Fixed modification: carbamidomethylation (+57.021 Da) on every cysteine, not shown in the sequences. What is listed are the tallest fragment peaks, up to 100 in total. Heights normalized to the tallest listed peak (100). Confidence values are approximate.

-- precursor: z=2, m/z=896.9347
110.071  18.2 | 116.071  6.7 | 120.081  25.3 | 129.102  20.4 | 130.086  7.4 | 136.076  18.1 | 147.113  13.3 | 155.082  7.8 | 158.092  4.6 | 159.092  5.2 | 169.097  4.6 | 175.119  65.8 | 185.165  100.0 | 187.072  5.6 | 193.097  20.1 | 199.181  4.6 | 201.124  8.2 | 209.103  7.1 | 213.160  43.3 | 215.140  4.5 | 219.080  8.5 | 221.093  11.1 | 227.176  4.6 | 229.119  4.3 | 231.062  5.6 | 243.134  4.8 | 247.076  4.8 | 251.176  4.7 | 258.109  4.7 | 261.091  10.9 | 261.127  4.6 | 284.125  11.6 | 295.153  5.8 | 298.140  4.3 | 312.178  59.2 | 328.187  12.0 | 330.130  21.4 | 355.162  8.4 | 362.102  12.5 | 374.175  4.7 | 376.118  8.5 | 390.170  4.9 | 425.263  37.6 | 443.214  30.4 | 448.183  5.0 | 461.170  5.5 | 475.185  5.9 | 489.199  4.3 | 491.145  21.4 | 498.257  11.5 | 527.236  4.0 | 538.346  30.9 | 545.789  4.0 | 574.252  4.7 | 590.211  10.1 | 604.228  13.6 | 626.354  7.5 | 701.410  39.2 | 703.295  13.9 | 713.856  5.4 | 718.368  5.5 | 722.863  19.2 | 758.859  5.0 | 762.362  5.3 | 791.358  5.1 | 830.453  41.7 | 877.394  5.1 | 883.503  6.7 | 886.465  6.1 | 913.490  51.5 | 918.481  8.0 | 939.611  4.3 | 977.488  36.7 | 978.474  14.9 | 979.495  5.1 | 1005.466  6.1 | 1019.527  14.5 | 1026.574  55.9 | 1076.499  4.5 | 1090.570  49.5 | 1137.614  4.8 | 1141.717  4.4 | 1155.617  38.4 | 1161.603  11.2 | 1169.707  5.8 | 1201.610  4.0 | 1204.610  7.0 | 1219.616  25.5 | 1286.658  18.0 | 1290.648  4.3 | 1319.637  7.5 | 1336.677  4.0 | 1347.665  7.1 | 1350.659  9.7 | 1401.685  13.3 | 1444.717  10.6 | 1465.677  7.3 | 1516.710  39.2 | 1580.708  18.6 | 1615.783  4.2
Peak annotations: a2 = 185.165 | y1 = 175.119 | y2 = 312.178 | y8-CH4SO = 1026.574 | y7-CH4SO = 913.490 | y8 = 1090.570 | b2 = 213.160 | y6 = 830.453 | y5 = 701.410 | y12-CH4SO = 1516.710 | y9-CH4SO = 1155.617 | y3 = 425.263 | y7 = 977.488 | y4 = 538.346 | b4 = 443.214 | y9 = 1219.616 | int(VDD) = 330.130 | int(DDME) = 491.145 | y12 = 1580.708 | H immonium = 110.071 | Y immonium = 136.076 | y10-CH4SO = 1286.658 | b6 = 703.295 | y11-CH4SO = 1401.685 | int(DDM) = 362.102 | b3 = 328.187 | int(ME) = 261.091 | y10 = 1350.659 | int(DM-CO) = 219.080 | int(DME) = 376.118 | y11 = 1465.677 | y2-NH3 = 295.153 | int(DD) = 231.062 | int(VDDM) = 461.170 | int(ELM(+15.99)) = 390.170 | int(EL) = 243.134 | int(DM) = 247.076 | b5 = 574.252 | int(MEL) = 374.175 | int(LM(+15.99)) = 261.127 | y1-NH3 = 158.092 | int(LI-CO) = 199.181 | int(LI) = 227.176 | int(EL-CO) = 215.140 | int(DMEL) = 489.199 | y13-CH4SO = 1615.783 | y8^2+ = 545.789 | y9-H2O = 1201.610
Top hit: IVDDMELM(+15.99)EYLIHR
Estimated probability: 99%
Theoretical neutral mass: 1791.8535 Da; Precursor mass error: +0.7 ppm; Neutral mass: 1791.855 Da

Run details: Proteolytic enzyme: trypsin. Mass spectrometer: Orbitrap Exploris 480. Fragmentation method: HCD.